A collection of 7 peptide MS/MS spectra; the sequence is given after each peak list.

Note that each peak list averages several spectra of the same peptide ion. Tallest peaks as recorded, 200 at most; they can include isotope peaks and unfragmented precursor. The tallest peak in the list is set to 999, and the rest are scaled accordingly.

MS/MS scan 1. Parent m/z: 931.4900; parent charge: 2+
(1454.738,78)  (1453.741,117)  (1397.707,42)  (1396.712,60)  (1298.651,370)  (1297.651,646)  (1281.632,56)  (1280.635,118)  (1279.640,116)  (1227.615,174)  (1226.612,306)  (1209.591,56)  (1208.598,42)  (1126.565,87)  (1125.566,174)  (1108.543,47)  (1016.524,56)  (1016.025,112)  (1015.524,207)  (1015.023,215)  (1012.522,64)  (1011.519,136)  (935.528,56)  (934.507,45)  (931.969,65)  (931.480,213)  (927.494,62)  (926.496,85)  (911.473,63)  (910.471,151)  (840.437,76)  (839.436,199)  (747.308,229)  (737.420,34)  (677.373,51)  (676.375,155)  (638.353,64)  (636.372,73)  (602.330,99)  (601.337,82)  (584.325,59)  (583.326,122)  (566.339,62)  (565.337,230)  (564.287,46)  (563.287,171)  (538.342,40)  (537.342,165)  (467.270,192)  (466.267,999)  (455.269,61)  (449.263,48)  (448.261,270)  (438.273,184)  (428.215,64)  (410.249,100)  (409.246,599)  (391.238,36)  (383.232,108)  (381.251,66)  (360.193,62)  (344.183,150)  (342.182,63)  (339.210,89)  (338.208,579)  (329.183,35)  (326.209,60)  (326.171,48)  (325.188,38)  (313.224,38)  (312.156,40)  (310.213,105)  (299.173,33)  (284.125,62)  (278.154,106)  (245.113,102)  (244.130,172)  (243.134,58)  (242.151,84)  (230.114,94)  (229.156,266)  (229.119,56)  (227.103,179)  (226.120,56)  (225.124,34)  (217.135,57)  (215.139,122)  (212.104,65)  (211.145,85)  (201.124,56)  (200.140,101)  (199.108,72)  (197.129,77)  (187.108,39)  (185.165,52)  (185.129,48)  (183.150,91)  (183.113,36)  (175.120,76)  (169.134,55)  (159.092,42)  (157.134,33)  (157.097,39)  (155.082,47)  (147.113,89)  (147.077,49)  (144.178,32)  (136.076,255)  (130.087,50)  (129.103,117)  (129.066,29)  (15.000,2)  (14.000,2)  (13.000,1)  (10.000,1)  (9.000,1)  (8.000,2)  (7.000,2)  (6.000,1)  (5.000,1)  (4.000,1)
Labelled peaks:
y1 +K 147.113
y2 +M 278.154
y3 +L 391.238
y4 +G 448.261
y5 +D 563.287
y6 +L 676.375
y7 +Y 839.436
y8 +A 910.471
y9 +T 1011.519
y10 +N 1125.566
y11 +T 1226.612
y12 +A 1297.651
y13 +V 1396.712
y14 +G 1453.741
b2 +E[Glu->pyro-Glu]L 225.124
b3 +L 338.208
b4 +A 409.246
b5 +G 466.267
b6 +V 565.337
b7 +A 636.372
b8 +T 737.420
y1-H2O 129.103
y1-NH3 130.087
y10-NH3 1108.543
y11-H2O 1208.598
y11-NH3 1209.591
y12-H2O 1279.640
b10-H2O 934.507
a2 197.129
a3 310.213
a4 381.251
a5 438.273
a6 537.342
prec^2 931.480
internal AG 129.066
internal GV 157.097
internal LA-CO 157.134
internal LA 185.129
internal LD-CO 201.124
internal LD 229.119
internal LAG 242.151
internal AGVA 299.173
internal GVAT 329.183
immonium Y 136.076
b3 iso1 339.210
b4 iso1 410.249
y4 iso1 449.263
b5 iso1 467.270
a6 iso1 538.342
y5 iso1 564.287
b6 iso1 566.339
y6 iso1 677.373
y7 iso1 840.437
y8 iso1 911.473
prec^2 iso1 931.969
y9 iso1 1012.522
y10 iso1 1126.565
y11 iso1 1227.615
y12-H2O iso1 1280.635
y12-H2O iso2 1281.632
y12 iso1 1298.651
y13 iso1 1397.707
y14 iso1 1454.738
Possible identities: {"E[Glu->pyro-Glu]LLAGVATNTAYLDGLMK": 0.99}
Calculated monoisotopic mass: 1860.9655 Da; Protein's organism: Escherichia coli

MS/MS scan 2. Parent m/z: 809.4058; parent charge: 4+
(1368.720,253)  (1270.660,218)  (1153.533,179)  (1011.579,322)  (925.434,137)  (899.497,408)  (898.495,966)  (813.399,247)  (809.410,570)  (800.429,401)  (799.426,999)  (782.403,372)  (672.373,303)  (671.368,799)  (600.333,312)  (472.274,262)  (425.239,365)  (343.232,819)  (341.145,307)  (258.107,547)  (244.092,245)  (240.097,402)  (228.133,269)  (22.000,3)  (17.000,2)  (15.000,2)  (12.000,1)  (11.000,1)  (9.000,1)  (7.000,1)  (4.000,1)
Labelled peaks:
y3 +PVK 343.232
y4 +E 472.274
y5 +Q 600.333
y6 +A 671.368
y7 +Q 799.426
y8 +V 898.495
y9 +I 1011.579
y12 +VEE 1368.720
b2 +EQ 258.107
y7-NH3 782.403
b2-H2O 240.097
b3-H2O 341.145
b10-H2O 1153.533
prec^4 809.410
internal VQ 228.133
internal NE 244.092
internal PVVE 425.239
y6 iso1 672.373
y7 iso1 800.429
y8 iso1 899.497
Possible identities: {"EQTPEKETEVQNEQPVVEEIVQAQEPVK": 0.90}
Calculated monoisotopic mass: 3233.5939 Da; Protein's organism: Escherichia coli

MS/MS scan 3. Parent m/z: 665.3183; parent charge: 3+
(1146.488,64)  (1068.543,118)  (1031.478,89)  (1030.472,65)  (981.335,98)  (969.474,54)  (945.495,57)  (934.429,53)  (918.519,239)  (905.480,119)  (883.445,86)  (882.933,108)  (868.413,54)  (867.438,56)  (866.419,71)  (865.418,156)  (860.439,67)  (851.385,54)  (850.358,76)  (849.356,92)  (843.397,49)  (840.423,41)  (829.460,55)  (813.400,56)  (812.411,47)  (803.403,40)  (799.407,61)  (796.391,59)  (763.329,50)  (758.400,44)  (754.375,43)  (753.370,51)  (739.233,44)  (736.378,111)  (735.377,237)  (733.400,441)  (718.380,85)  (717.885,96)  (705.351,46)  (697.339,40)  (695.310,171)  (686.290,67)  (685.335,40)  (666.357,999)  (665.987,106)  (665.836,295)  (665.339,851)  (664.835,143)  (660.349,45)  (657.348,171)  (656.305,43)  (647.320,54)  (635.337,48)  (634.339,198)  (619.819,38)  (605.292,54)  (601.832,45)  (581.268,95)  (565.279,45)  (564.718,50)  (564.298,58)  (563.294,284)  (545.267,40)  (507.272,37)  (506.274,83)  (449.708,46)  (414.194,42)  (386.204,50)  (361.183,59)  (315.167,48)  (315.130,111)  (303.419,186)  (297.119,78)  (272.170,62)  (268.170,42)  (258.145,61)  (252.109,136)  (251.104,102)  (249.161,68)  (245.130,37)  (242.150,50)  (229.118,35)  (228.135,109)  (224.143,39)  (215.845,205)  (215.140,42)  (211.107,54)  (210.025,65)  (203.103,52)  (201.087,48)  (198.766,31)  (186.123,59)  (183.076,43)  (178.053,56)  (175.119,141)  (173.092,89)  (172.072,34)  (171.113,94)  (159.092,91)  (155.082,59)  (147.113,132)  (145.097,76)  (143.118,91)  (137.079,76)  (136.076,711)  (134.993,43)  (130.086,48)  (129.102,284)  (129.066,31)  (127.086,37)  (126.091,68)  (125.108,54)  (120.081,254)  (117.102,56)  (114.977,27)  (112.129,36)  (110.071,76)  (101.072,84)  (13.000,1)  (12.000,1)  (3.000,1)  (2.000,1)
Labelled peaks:
y1 +R 175.119
y4 +PAY 506.274
y5 +G 563.294
y6 +A 634.339
y7 +T 735.377
y9 +GI 905.480
y10 +Y 1068.543
b6 763.329
b9 +YYG 1146.488
y4-NH3^2 245.130
a2 251.104
immonium Q 101.072
immonium Y 136.076
immonium Y iso1 137.079
y4 iso1 507.272
y5 iso1 564.298
y6 iso1 635.337
y7 iso1 736.378
Possible identities: {"DYNKNQYYGITAGPAYR": 0.99}
Calculated monoisotopic mass: 1992.9330 Da; Protein's organism: Escherichia coli

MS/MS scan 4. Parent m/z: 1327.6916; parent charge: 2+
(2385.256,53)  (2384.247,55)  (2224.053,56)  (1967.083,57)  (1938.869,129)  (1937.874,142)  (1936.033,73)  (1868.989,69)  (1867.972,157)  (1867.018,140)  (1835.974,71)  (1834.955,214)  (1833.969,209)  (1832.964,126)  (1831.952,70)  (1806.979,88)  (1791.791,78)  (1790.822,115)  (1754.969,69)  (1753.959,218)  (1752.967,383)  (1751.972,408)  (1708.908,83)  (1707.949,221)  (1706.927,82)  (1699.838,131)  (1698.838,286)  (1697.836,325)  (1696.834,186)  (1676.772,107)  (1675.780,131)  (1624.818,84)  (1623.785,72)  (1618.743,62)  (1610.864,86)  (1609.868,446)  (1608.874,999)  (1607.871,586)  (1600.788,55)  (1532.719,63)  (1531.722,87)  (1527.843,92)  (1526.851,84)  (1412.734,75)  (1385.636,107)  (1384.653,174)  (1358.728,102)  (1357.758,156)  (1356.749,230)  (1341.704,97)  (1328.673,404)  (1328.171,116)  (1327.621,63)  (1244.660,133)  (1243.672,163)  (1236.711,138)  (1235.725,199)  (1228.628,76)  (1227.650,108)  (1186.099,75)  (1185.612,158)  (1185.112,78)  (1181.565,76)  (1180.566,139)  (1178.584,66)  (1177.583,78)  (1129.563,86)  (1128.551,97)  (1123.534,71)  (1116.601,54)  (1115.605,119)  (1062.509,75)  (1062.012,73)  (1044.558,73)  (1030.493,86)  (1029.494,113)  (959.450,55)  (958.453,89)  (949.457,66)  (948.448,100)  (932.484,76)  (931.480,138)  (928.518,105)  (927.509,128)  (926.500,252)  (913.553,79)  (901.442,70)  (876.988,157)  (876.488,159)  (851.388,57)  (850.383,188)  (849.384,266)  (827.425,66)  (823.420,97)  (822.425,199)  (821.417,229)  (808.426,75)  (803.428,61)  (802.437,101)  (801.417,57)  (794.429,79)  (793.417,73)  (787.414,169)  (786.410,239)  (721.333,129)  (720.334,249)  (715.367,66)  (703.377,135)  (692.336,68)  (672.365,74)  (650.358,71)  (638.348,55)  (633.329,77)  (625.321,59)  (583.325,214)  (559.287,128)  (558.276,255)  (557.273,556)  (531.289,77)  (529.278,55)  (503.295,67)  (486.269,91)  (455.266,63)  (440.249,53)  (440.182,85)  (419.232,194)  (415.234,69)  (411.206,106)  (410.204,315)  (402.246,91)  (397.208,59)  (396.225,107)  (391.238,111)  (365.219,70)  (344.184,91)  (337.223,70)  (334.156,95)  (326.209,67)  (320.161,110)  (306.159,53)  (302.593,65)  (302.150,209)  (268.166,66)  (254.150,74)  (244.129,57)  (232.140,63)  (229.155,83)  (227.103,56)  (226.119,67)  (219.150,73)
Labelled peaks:
y8 901.442
y9 +G 958.453
y10 +A 1029.494
y11 +V 1128.551
y12 +V 1227.650
y16 1607.871
y17 +V 1706.927
b4 410.204
b5 +F 557.273
b6 +Y 720.334
b7 +E 849.384
b8 +V 948.448
b14 1526.851
b15-NH3 1608.874
a3 254.150
a5 529.278
a6 692.336
internal PVA 268.166
internal FYE 440.182
b4 iso1 411.206
b5 iso1 558.276
b5 iso2 559.287
b6 iso1 721.333
b7 iso1 850.383
b7 iso2 851.388
b8 iso1 949.457
y9 iso1 959.450
y10 iso1 1030.493
y11 iso1 1129.563
b14 iso1 1527.843
b15-NH3 iso1 1609.868
b15-NH3 iso2 1610.864
Possible identities: {"E[Glu->pyro-Glu]GLQFYEVVPVALVVAGTQMATGHR": 0.99}
Calculated monoisotopic mass: 2653.3686 Da; Protein's organism: Escherichia coli

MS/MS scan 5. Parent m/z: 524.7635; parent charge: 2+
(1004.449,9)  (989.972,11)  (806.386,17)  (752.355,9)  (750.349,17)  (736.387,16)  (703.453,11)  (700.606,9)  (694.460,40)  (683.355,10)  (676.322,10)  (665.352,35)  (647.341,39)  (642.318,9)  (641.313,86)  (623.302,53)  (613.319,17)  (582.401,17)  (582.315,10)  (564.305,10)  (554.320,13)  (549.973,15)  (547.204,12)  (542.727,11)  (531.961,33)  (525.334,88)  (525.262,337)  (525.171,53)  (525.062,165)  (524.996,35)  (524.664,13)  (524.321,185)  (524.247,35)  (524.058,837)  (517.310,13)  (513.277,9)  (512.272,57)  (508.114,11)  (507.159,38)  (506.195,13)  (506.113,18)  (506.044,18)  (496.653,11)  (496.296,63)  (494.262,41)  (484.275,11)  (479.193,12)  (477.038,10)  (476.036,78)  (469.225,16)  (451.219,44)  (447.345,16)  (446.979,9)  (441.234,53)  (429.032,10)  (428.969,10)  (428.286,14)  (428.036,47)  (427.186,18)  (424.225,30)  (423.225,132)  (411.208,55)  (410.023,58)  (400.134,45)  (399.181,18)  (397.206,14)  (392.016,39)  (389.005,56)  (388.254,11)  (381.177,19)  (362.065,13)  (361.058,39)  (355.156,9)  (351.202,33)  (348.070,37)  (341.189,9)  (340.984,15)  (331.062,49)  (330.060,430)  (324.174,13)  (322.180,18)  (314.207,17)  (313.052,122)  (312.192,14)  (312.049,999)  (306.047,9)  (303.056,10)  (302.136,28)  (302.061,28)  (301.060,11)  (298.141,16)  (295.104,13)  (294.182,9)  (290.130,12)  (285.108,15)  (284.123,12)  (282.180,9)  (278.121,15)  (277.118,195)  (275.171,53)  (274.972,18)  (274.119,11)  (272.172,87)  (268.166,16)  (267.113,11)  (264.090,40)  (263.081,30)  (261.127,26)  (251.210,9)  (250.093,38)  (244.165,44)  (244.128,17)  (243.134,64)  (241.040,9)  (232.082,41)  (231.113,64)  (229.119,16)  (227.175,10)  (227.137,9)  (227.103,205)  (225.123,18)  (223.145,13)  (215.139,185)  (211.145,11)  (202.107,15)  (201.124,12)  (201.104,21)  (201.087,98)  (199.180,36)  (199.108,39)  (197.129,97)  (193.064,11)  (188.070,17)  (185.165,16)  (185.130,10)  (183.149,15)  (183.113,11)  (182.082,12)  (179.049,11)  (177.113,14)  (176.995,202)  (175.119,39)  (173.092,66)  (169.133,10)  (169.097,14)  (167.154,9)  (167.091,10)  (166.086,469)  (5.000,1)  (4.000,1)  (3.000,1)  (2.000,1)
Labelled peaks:
y1 +F 166.086
y7 806.386
b2 +EL 243.134
b4 +PE 469.225
b5 +L 582.315
b6 +T 683.355
y2-H2O 277.118
b2-H2O 225.123
b3-H2O 322.180
b4-H2O 451.219
b5-H2O 564.305
b6-H2O 665.352
b7-H2O 736.387
a2 215.139
a3 312.192
a4 441.234
a5 554.320
y1 iso1 167.091
y2-H2O iso1 278.121
Possible identities: {"ELPELTAEF": 0.90}
Calculated monoisotopic mass: 1047.5124 Da; Protein's organism: Escherichia coli

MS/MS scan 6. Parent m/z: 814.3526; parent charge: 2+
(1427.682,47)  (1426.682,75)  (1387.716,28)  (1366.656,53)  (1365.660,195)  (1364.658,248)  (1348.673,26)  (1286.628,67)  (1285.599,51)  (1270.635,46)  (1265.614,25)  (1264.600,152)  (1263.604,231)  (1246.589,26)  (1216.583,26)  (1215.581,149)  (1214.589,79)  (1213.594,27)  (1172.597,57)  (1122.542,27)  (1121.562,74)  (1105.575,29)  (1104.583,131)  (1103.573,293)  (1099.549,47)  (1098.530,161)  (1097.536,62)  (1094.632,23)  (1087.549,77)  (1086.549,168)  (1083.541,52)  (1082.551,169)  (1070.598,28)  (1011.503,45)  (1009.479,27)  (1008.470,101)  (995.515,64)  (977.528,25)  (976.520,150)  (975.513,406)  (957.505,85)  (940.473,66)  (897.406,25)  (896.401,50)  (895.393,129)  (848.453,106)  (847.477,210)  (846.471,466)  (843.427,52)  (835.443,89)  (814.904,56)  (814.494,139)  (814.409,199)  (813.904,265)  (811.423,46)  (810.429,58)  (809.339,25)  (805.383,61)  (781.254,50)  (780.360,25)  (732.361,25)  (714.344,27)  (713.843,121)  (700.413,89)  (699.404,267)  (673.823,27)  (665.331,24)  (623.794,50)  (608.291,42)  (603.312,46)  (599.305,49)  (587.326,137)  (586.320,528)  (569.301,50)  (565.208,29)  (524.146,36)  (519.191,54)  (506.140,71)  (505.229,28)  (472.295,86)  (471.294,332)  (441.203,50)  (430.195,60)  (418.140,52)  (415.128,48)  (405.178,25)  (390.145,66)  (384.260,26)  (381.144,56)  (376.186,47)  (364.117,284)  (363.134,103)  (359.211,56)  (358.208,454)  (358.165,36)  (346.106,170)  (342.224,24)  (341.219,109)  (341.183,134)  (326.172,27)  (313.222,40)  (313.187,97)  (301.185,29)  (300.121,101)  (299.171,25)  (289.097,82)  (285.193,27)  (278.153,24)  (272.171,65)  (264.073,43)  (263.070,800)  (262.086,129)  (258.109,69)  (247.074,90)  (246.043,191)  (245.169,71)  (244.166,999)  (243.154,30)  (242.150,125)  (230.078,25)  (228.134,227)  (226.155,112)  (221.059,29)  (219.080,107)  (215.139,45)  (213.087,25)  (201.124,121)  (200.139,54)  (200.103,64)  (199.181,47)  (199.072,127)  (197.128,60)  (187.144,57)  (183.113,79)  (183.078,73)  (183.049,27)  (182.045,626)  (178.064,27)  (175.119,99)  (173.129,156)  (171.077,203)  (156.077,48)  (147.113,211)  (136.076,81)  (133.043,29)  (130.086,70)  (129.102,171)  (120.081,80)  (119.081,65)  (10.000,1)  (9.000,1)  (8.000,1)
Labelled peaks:
y1 +K 147.113
y2 +P 244.166
y3 +N 358.208
y4 +L 471.294
y5 +D 586.320
y6 +I 699.404
y7 +F 846.471
y8 +E 975.513
b2 +DM[Oxidation] 263.070
b3 +T 364.117
b4 +C[Carbamidomethyl] 524.146
y1-H2O 129.102
y1-NH3 130.086
y2-H2O 226.155
y3-NH3 341.183
y8-H2O 957.505
y9-H2O 1086.549
y10-H2O 1246.589
y10-H2O^2 623.794
b2-CH4SO 199.072
b3-CH4SO 300.121
b3-H2O 346.106
b4-H2O 506.140
internal LN-CO 200.139
internal LN 228.134
internal TC[Carbamidomethyl] 262.086
internal FID 376.186
internal EFID 505.229
immonium F 120.081
immonium C(cam) 133.043
y2 iso1 245.169
b2 iso1 264.073
y3 iso1 359.211
y4 iso1 472.295
y5 iso1 587.326
y6 iso1 700.413
y7 iso1 847.477
y8 iso1 976.520
y8 iso2 977.528
y9-H2O iso1 1087.549
Possible identities: {"DM[Oxidation]TC[Carbamidomethyl]Q[Deamidated]EFIDLNPK": 0.99}
Calculated monoisotopic mass: 1626.6906 Da; Protein's organism: Escherichia coli

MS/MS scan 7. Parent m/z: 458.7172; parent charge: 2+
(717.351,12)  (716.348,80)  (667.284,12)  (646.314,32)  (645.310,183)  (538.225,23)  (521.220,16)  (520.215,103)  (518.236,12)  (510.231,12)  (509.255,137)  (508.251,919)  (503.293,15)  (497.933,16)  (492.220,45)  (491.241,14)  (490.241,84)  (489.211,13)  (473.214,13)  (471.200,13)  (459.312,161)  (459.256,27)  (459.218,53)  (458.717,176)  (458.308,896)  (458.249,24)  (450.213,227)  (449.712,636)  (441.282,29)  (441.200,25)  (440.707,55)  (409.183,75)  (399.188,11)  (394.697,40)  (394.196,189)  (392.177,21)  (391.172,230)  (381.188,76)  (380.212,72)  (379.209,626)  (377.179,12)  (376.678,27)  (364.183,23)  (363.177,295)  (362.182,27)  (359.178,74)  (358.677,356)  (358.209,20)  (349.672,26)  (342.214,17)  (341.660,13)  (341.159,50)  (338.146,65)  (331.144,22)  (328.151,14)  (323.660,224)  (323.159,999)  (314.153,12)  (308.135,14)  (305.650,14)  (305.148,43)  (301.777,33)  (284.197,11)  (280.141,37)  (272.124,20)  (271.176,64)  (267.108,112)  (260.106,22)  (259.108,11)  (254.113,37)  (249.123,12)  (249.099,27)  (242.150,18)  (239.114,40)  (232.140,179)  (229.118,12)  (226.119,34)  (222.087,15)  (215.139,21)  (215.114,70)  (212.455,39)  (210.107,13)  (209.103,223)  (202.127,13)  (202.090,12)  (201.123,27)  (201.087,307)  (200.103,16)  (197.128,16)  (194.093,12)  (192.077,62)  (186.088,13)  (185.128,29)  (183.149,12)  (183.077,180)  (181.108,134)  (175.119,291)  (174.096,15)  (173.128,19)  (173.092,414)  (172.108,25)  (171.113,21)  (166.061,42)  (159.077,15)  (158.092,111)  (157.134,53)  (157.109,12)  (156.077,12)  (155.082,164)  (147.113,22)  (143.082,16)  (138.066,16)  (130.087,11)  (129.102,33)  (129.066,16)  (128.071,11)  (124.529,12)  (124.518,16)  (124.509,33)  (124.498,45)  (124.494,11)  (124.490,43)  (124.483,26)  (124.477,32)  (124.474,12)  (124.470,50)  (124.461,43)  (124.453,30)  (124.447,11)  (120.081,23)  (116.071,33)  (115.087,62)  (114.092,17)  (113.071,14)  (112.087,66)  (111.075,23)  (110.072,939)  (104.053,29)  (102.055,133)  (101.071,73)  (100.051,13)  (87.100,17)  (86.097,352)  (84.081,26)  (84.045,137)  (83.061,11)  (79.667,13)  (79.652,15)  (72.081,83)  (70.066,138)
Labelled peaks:
y1 +R 175.119
y2 +G 232.140
y3 +F 379.209
y4 +E 508.251
y5 +H 645.310
y5^2 323.159
y6 +A 716.348
y6^2 358.677
y7^2 +A 394.196
b2 +EA 201.087
b3 +A 272.124
b4 +H 409.183
b5 +E 538.225
y1-H2O 157.109
y1-NH3 158.092
y2-NH3 215.114
y3-NH3 362.182
y4-H2O 490.241
y5-H2O^2 314.153
y6-H2O^2 349.672
b2-H2O 183.077
b3-H2O 254.113
b4-H2O 391.172
b5-H2O 520.215
b6-H2O 667.284
a1 102.055
a2 173.092
a4 381.188
a5 510.231
prec-H2O^2 449.712
prec^2 458.717
internal AA-CO 115.087
internal AA 143.082
internal AH-CO 181.108
internal AH 209.103
internal HE-CO 239.114
internal HE-H2O 249.099
internal HE 267.108
internal AAH 280.141
internal AHE 338.146
internal HEFG 471.200
immonium E-H2O 84.045
immonium H 110.072
immonium R-NH3 112.087
immonium F 120.081
immonium H iso1 111.075
a2 iso1 174.096
b2 iso1 202.090
internal AH iso1 210.107
y5^2 iso1 323.660
y6^2 iso1 359.178
y3 iso1 380.212
b4-H2O iso1 392.177
y7^2 iso1 394.697
prec-H2O^2 iso1 450.213
prec^2 iso1 459.218
y4-H2O iso1 491.241
y4 iso1 509.255
b5-H2O iso1 521.220
y5 iso1 646.314
y6 iso1 717.351
Possible identities: {"EAAHEFGR": 0.99}
Calculated monoisotopic mass: 915.4199 Da; Protein's organism: Escherichia coli

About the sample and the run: Derived from Escherichia coli. Fragmentation was carried out by HCD.